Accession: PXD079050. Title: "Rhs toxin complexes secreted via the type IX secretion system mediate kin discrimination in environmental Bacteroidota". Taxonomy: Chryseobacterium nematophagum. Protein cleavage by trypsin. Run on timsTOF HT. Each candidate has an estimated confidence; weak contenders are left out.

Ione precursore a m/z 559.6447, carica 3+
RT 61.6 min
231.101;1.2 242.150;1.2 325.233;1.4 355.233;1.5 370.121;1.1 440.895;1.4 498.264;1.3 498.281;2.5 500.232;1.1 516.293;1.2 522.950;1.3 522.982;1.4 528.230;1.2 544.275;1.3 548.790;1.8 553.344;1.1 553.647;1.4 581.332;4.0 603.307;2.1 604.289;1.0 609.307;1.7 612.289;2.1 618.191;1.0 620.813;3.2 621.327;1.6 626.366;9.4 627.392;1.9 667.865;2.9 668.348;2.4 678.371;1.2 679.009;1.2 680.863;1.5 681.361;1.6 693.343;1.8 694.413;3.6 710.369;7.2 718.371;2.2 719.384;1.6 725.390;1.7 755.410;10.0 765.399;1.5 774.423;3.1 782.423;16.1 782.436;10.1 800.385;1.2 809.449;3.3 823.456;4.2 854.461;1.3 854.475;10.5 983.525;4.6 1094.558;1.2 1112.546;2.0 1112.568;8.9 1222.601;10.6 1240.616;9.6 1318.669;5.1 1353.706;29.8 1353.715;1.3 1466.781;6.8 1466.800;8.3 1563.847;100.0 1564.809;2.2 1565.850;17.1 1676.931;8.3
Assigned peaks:
mz,ion
498.264,y4
626.366,y5 +K
755.410,y6 +E
854.475,y7 +V
983.525,y8 +E
1112.568,y9 +E
1240.616,y10 +Q
620.813,y10^2
1353.706,y11 +I
1466.781,y12 +I
1563.847,y13 +P
782.423,y13^2
694.413,b6
823.456,b7 +E
1094.558,y9-H2O
1222.601,y10-H2O
668.348,y11-H2O^2
725.390,y12-NH3^2
581.332,b10-H2O^2
553.647,p-H2O^3
1676.931,p
242.150,int(IQ)
355.233,int(IIQ)
500.232,int(IQEE)
710.369,int(PIIQEE)
Suggested sequence: IPIIQEEVEKFFGK
Assignment confidence: 0.99
PTMs: none
Mass error: -3.7 ppm
Explained intensity: 72%
From protein: Chaperone protein DnaK (dnaK, A0A3M7LBM4)
Position in protein: 340-353
Taxon: Chryseobacterium nematophagum
Neutral mass: 1675.912 Da
Residues whose order the peaks leave open: F11-K14